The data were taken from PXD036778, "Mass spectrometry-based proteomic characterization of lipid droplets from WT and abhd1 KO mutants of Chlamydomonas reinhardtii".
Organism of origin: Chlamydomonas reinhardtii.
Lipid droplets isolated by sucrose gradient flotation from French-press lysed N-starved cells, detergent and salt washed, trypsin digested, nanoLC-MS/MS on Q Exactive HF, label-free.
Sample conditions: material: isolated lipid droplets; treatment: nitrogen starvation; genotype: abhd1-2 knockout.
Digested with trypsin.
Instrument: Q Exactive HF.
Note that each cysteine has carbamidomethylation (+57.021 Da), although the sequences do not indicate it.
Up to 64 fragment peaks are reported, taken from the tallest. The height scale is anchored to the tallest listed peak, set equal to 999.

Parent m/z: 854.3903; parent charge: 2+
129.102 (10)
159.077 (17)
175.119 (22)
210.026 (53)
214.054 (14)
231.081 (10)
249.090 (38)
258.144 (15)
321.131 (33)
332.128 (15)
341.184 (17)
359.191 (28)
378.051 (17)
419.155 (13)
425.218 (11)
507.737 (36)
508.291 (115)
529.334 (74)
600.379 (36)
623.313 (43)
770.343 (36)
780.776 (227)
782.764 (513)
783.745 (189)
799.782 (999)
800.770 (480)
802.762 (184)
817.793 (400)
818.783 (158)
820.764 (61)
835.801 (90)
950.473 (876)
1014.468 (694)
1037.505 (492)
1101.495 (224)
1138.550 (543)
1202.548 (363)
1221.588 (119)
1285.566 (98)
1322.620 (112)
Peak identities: y_1 +R = 175.119, y_4 +AYV = 508.291, y_5 +D = 623.313, y_6 +M(ox) = 770.343, y_8 +PF = 1014.468, y_8(2+) = 507.737, y_9 +S = 1101.495, y_10 +T = 1202.548, b_2 +SA = 159.077, b_3 +V = 258.144, b_4 +T = 359.191, y_8-CH4SO = 950.473, y_9-CH4SO = 1037.505, y_10-CH4SO = 1138.550, b_4-H2O = 341.184
Sequence: SAVTM(ox)TSPFM(ox)DAYVR (0.99)
PTMs: oxidation on M5 and oxidation on M10 | Bonds covered: 10 of 14 | Protein match: Malate synthase (MS1, Q6X898) | Location: 300-314 | Organism: Chlamydomonas reinhardtii | Precursor neutral mass: 1706.766 Da